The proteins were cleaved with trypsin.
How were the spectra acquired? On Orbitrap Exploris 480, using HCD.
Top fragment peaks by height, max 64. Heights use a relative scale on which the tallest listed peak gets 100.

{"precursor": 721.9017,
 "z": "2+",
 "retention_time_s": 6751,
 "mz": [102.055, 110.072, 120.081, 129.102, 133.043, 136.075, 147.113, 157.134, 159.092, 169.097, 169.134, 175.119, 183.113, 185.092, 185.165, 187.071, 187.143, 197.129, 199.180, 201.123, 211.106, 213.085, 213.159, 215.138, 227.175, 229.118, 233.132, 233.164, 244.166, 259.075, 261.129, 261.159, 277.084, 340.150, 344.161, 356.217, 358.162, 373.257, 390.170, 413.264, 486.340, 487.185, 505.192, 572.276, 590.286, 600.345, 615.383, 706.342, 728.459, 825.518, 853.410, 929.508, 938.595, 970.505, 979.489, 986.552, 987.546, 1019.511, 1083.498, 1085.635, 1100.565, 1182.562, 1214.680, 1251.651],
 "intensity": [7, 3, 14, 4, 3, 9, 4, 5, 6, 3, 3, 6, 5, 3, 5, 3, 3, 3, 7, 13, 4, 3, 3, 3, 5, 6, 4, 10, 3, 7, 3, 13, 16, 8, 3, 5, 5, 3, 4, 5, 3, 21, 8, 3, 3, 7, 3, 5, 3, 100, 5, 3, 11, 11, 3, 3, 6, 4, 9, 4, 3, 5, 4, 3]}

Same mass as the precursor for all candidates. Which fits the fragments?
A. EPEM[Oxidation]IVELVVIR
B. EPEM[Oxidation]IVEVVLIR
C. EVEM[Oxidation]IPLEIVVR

The answer is C.

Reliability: confident
Assigned peaks: a1 = 102.055; y1 = 175.119; internal-IV-CO = 185.165; a2 = 201.123; b2-H2O = 211.106; internal-IV = 213.159; b2 = 229.118; internal-M[Oxidation]I-CO = 233.132; internal-EM[Oxidation]-H2O = 259.075; internal-M[Oxidation]I = 261.129; internal-EM[Oxidation] = 277.084; b3-H2O = 340.150; internal-LEI = 356.217; b3 = 358.162; y3 = 373.257; internal-EM[Oxidation]I = 390.170; y7(2+) = 413.264; y4 = 486.340; b4-H2O = 487.185; b4 = 505.192; y5 = 615.383; y6 = 728.459; y7 = 825.518; y8 = 938.595; y9 = 1085.635; y10 = 1214.680